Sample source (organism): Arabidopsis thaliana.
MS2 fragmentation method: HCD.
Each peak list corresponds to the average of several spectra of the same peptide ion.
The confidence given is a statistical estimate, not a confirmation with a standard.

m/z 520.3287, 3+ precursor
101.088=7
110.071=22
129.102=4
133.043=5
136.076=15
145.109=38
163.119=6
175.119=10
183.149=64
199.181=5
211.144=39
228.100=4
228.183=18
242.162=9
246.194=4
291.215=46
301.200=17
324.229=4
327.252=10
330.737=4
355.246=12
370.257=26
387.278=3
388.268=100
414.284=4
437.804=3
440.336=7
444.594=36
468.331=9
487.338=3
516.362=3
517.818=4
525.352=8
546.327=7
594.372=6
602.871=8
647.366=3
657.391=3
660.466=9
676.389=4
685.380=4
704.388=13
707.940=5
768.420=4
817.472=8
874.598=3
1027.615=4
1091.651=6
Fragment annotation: y(1) +K(itraq4) at 291.215, y(2) +P at 388.268, y(3) +K(itraq4) at 660.466, y(3)^2 at 330.737, y(4)^2 +I at 387.278, y(5) +T at 874.598, y(5)^2 at 437.804, y(6)^2 +C(cam) at 517.818, y(7) +G at 1091.651, y(7)^2 at 546.327, y(8)^2 +L at 602.871, b(1) +(itraq4)-P at 242.162, b(2) +L at 355.246, b(3) +L at 468.331, b(4) +G at 525.352, b(5) +C(cam) at 685.380, y(2)-H2O at 370.257, b(6)-H2O at 768.420, a(2) at 327.252, a(3) at 440.336, a(5) at 657.391, internal TIK(itraq4) at 487.338, internal C(cam)TIK(itraq4) at 647.366, immonium C(cam) at 133.043, tag ion at 145.109
ID: (itraq4)-PLLGC(cam)TIK(itraq4)PK(itraq4) (99%)
Modifications: an iTRAQ 4-plex tag on the N-terminus, carbamidomethylation on C5, an iTRAQ 4-plex tag on K8 and an iTRAQ 4-plex tag on K10
Chemical formula: C63[13C]9H127N16[15N]3O16S
Theoretical neutral mass: 1557.9642 Da
Explained intensity: 53%
Protein match: Ribulose bisphosphate carboxylase large chain (rbcL, O03042)
Organism: Arabidopsis thaliana